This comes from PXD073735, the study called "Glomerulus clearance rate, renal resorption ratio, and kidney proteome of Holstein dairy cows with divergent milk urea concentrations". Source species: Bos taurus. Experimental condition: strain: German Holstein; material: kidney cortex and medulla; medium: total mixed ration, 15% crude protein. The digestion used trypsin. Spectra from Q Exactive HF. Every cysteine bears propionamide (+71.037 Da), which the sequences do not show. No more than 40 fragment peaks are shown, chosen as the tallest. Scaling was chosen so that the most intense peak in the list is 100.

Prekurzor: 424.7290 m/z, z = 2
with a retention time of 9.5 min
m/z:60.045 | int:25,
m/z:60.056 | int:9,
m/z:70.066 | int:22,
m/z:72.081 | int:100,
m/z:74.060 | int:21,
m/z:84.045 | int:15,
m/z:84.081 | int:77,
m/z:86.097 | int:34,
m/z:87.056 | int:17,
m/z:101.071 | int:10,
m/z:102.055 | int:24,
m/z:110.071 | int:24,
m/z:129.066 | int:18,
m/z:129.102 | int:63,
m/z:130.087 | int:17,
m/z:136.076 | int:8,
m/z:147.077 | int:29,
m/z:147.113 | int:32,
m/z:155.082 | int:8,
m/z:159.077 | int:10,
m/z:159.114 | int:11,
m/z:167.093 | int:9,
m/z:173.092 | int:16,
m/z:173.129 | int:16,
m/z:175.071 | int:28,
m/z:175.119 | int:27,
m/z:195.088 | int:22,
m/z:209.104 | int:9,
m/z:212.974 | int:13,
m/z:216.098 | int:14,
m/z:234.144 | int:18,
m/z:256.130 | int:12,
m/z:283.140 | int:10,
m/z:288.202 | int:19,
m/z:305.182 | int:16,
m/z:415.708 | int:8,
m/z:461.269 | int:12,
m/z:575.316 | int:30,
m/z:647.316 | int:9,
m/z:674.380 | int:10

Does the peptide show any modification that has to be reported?
Modifications to report: none.

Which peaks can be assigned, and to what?
60.045: a1
72.081: imm(V)
84.081: imm(K-17)
87.056: imm(N)
129.102: y1-18
130.087: y1-17
147.077: a2
147.113: y1
175.071: b2
234.144: y2
256.130: b3-18
305.182: y3
461.269: y5
575.316: y6
674.380: y7

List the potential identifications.
SSVNGVASK
Confidence: almost certain, 99%
Not ruled out: nothing close

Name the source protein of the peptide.
Methylcrotonoyl-CoA carboxylase subunit alpha, mitochondrial (MCCC1, E1BGC1), residues 624 to 632.